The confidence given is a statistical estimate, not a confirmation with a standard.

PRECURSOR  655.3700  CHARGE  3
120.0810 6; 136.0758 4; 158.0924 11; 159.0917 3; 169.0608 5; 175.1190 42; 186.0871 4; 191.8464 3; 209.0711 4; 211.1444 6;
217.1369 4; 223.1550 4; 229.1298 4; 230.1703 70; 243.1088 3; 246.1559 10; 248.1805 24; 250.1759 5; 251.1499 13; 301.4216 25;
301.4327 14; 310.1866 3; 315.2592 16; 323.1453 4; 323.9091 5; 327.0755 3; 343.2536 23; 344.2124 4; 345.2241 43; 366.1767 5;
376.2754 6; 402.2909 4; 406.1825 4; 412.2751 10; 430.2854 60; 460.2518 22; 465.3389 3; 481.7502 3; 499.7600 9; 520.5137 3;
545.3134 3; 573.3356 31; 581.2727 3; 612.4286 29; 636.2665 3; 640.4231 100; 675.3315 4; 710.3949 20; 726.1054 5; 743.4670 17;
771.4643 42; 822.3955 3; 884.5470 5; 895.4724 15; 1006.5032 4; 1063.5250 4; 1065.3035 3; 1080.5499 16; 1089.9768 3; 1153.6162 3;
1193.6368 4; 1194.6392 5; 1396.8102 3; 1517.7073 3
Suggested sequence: [TMT6plex]-LSPLMLGQGQHLDVAR
Assignment confidence: 0.99
Other possibilities: none
Modified residues: a TMT 6/10/11-plex tag on the N-terminus
Intensity explained: 78%
Bond coverage: 12 of 15
From protein: Tubby-related protein 4 (Tulp4, Q9JIL5)
Location: 1154-1169
Protein's organism: Mus musculus
What each peak is: 640.4231 b4; 230.1703 tag ion; 430.2854 b2; 345.2241 y3; 771.4643 b5; 175.1190 y1; 573.3356 y5; 612.4286 a4; 343.2536 b1; 460.2518 y4; 710.3949 y6; 743.4670 a5; 1080.5499 y10; 315.2592 a1; 895.4724 y8; 251.1499 int(HL); 158.0924 y1-NH3; 412.2751 b2-H2O; 246.1559 y2; 211.1444 int(PL); 366.1767 int(HLD); 1194.6392 y11+i; 884.5470 b6; 223.1550 int(HL-CO); 1063.5250 y10-NH3; 323.1453 int(GQH); 402.2909 a2; 229.1298 y2-NH3; 1193.6368 y11; 186.0871 int(GQ); 1006.5032 y9-NH3; 243.1088 int(GQG)

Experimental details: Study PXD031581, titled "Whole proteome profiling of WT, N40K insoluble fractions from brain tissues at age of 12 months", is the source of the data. Material from Mus musculus was analysed. Sample conditions: run type: fraction series; material: hippocampus; time: 12 months of age; extract: RIPA-insoluble fraction (8 M urea, 2% SDS); tmt mix: wild type and N40K transgenic; fraction: 28. enzyme=trypsin. The mass spectrometer used was Q Exactive HF, with HCD as the fragmentation method.